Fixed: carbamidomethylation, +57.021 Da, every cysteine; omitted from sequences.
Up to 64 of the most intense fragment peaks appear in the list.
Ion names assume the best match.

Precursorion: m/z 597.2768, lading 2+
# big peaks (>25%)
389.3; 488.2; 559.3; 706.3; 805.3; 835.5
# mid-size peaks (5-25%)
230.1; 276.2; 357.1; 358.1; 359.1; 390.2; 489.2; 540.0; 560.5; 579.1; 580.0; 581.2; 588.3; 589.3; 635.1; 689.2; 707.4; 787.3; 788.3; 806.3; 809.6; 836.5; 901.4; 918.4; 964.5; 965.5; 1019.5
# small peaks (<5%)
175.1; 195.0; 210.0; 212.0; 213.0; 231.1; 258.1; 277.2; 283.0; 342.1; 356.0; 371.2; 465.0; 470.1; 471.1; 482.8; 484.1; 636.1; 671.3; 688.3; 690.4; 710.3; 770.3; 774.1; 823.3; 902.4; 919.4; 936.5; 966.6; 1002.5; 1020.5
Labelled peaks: 175.1 (y1+) | 276.2 (y2+) | 389.3 (y3+) | 559.3 (y5+) | 706.3 (y6+) | 835.5 (y7+) | 964.5 (y8+) | 482.8 (y8++) | 230.1 (b2+) | 359.1 (b3+) | 488.2 (b4+) | 635.1 (b5+) | 805.3 (b7+) | 918.4 (b8+) | 1019.5 (b9+) | 258.1 (y2-H2O+) | 371.2 (y3-H2O+) | 212.0 (b2-H2O+) | 213.0 (b2-NH3+) | 342.1 (b3-NH3+) | 471.1 (b4-NH3+) | 688.3 (b6-H2O+) | 689.2 (b6-NH3+) | 787.3 (b7-H2O+) | 788.3 (b7-NH3+) | 901.4 (b8-NH3+) | 1002.5 (b9-NH3+) | 588.3 (precursor-H2O++) | 390.2 (y3+ 13C) | 489.2 (b4+ 13C) | 560.5 (y5+ 13C) | 636.1 (b5+ 13C) | 690.4 (b6-NH3+ 13C) | 707.4 (y6+ 13C) | 806.3 (b7+ 13C) | 836.5 (y7+ 13C) | 902.4 (b8-NH3+ 13C) | 919.4 (b8+ 13C) | 965.5 (y8+ 13C) | 1020.5 (b9+ 13C)
Best hit: NDEEM[+15.9949]AVLTR
Confidence: 0.99
PTMs: oxidation on M5; Intensity explained: 80%; Backbone bonds with an ion: 7 of 9; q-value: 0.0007; Protein: Transcription regulatory protein SNF2 (SNF2, P22082); Precursor neutral mass: 1192.539 Da; Residues the ladder does not order: N1-D2, A6-V7

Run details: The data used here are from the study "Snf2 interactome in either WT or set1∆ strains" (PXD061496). The sample material stems from Saccharomyces cerevisiae. Sample details: material: Snf2-GFP affinity purification; extract: GFP nanobody pull-down, in-gel trypsin digest. Digestion was done with trypsin. Spectrometer: Orbitrap Fusion. The fragment scans are low resolution (about ±0.5 m/z).